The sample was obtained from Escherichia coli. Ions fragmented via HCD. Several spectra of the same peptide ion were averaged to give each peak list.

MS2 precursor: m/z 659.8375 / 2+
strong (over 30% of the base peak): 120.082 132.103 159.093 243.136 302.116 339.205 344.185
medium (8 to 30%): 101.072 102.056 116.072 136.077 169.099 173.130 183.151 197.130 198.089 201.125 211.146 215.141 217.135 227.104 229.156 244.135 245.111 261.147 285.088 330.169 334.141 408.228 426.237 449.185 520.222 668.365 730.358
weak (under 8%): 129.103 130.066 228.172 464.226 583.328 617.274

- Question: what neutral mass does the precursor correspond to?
  Computed: 1317.660 Da. Method: (m/z − 1.00728) × 2.

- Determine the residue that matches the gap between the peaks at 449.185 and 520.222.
  The gap amounts to 71.037; the matching residue is alanine (A) at residue mass 71.037.

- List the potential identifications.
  {"WDFAPLQSLEL": 0.99}

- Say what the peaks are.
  {"243.136": "y2-H2O", "339.205": "int. PLQ", "302.116": "b2", "159.093": "W immonium", "132.103": "y1", "120.082": "F immonium", "201.125": "int. SL", "449.185": "b3", "173.130": "int. SL-CO", "244.135": "y2-H2O iso1", "183.151": "int. PL-CO", "211.146": "int. PL", "102.056": "E immonium", "101.072": "Q immonium", "520.222": "b4", "261.147": "y2", "426.237": "int. PLQS", "330.169": "int. SLE", "668.365": "int. PLQSLE", "169.099": "int. AP", "334.141": "int. DFA", "730.358": "b6", "617.274": "b5"}

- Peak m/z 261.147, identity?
  At m/z 261.147: y2, corresponding to the last 2 residues (EL), charge 1+.

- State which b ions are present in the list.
  b2, b3, b4, b5 and b6.

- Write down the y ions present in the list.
  y1 and y2.

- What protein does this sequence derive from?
  Ferrienterobactin receptor (fepA, P05825), residues 261 to 271.